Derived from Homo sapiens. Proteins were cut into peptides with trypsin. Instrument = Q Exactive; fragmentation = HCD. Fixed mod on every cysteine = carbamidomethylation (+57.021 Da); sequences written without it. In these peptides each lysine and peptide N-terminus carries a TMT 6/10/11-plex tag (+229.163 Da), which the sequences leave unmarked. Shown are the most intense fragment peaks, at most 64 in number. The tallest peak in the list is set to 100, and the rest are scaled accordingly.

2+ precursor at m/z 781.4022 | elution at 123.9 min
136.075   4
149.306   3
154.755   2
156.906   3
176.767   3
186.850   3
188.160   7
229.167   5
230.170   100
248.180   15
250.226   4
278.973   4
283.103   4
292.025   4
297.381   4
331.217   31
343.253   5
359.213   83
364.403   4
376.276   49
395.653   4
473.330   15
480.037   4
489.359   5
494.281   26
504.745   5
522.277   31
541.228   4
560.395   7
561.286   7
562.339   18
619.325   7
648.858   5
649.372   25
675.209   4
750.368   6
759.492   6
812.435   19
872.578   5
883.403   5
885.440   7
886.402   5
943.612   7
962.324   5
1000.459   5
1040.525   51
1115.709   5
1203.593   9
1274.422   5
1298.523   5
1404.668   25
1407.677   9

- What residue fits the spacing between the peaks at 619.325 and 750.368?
  Taking the difference yields 131.043, in agreement with methionine (M), residue mass 131.040.

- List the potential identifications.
  1. EYPMYSGEK (confidence 99%)

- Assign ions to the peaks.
  136.075 is Imm-Y; 230.170 is tag ion; 331.217 is a(1); 359.213 is b(1); 376.276 is y(1); 494.281 is a(2); 522.277 is b(2); 562.339 is y(3); 619.325 is b(3); 649.372 is y(4); 750.368 is b(4); 812.435 is y(5); 1000.459 is b(6); 1040.525 is y(7); 1203.593 is y(8)

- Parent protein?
  All-trans-retinol 13,14-reductase (RETSAT, Q6NUM9), residues 166 to 174.

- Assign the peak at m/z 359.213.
  The ion at m/z 359.213 is b(1), corresponding to the first residue (E), charge 1+.

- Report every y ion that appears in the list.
  y1, y3, y4, y5, y7 and y8.

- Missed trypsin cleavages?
  There are none.